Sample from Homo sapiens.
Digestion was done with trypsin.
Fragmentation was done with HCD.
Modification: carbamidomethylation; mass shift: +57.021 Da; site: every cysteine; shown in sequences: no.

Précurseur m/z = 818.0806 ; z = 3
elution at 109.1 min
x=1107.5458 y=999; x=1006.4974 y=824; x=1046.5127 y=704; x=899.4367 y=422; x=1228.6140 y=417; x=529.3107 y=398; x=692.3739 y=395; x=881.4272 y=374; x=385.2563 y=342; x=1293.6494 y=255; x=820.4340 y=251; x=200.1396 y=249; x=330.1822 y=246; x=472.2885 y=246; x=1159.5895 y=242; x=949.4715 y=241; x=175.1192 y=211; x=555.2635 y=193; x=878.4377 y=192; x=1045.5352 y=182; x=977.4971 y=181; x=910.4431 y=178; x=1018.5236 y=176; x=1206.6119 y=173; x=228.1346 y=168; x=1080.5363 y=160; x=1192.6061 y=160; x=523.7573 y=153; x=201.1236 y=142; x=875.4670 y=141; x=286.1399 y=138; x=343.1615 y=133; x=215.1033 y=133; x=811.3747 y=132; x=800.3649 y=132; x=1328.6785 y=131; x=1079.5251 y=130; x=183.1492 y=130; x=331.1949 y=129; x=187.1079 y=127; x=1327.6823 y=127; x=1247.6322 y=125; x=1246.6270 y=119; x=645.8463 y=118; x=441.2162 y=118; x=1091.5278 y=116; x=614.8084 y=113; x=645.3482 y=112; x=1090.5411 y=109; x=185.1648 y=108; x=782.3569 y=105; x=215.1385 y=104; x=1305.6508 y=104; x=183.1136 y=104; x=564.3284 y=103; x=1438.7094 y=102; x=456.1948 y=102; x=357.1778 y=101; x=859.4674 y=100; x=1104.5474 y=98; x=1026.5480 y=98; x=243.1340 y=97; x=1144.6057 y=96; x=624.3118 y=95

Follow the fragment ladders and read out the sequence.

Precursor neutral mass is 2451.220 Da (m/z 818.0806, charge state 3+).

y ladder, starting at 19.018 for water plus a proton, read from the C-terminus:
y1 175.1192: +156.1014 = R
y3 385.2563: +210.1371 = a gap that may be L/I + P (this step gives no order)
y4 472.2885: +87.0322 = S
y5 529.3107: +57.0222 = G
y6 692.3739: +163.0632 = Y
y7 820.4340: +128.0601 = Q
y8 949.4715: +129.0375 = E
y9 1006.4974: +57.0259 = G
y10 1107.5458: +101.0484 = T
y11 1206.6119: +99.0661 = V
y12 1293.6494: +87.0375 = S
Step from the final y ion to the whole peptide (MH+): 1158.58 = a stretch of undetermined residues

With a proton (1.007) as the starting point, the b ladder from the N-terminus reads:
b 456.1948: +455.1875 = a stretch of undetermined residues
b 555.2635: +99.0687 = V
b 800.3649: +245.1014 = a gap that may be M + N (this step gives no order)
b 899.4367: +99.0718 = V
b 1046.5127: +147.0760 = F
b 1159.5895: +113.0768 = L/I
b 1246.6270: +87.0375 = S

So far the sequence reads [455.1875]V[245.1014]VFLSVTGEQYGS[210.1371]R, with masses in place of the unread parts. I and L are not distinguished.

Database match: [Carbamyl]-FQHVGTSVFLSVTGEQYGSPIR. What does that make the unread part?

455.1875 Da is [Carbamyl]-FQH, whose residues add up to 455.192.
245.1014 Da is GTS, whose residues add up to 245.101.
210.1371 Da is PI, whose residues add up to 210.137.
Whole peptide: calculated 2451.218 Da, measured 2451.220.

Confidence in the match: 0.99
What each peak is:
175.1192: y1
385.2563: y3
472.2885: y4
529.3107: y5
692.3739: y6
820.4340: y7
949.4715: y8
1006.4974: y9
1107.5458: y10
1206.6119: y11
1293.6494: y12
456.1948: b3
555.2635: b4
800.3649: b7
899.4367: b8
1046.5127: b9
523.7573: b9++
1159.5895: b10
1246.6270: b11
228.1346: y4-NH3++
782.3569: b7-H2O
881.4272: b8-H2O
441.2162: b8-H2O++
1228.6140: b11-H2O
614.8084: b11-H2O++
1327.6823: b12-H2O
1328.6785: b12-NH3
183.1136: int LS-H2O
187.1079: int SV
201.1236: int LS
1247.6322: b11 iso1